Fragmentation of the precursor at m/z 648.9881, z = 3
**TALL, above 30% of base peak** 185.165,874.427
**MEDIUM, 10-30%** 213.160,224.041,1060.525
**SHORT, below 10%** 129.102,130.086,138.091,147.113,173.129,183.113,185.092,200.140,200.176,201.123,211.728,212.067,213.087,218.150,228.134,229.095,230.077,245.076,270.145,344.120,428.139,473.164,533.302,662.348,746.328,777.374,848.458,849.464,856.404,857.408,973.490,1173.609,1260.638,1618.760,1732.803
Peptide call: VLNNDESLSVPDETREK, 99%
Elemental formula: C80H133N23O33
Calculated mass: 1943.9436 Da
Precursor error: -0.6 ppm
Intensity explained: 86%
Assignments: 874.427 y7 | 185.165 a2 | 213.160 b2 | 1060.525 y9 | 777.374 y6 | 1732.803 y15 | 662.348 y5 | 973.490 y8 | 129.102 y1-H2O | 229.095 internal-NN | 1260.638 y11 | 228.134 internal-LN | 533.302 y4 | 344.120 internal-NND | 857.408 y7-NH3 | 183.113 internal-SL-H2O | 147.113 y1 | 1618.760 y14 | 1173.609 y10 | 473.164 internal-NNDE | 173.129 internal-SL-CO | 185.092 internal-PD-CO | 856.404 y7-H2O | 213.087 internal-PD | 230.077 internal-ND | 245.076 internal-DE | 200.140 internal-LN-CO | 201.123 internal-SL | 130.086 y1-NH3

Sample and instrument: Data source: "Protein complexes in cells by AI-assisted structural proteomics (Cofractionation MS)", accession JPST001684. Source species: Bacillus subtilis subsp. subtilis str. 168. Recorded for this sample: strain: 168. The proteins were cleaved with trypsin. Spectrometer: Q Exactive.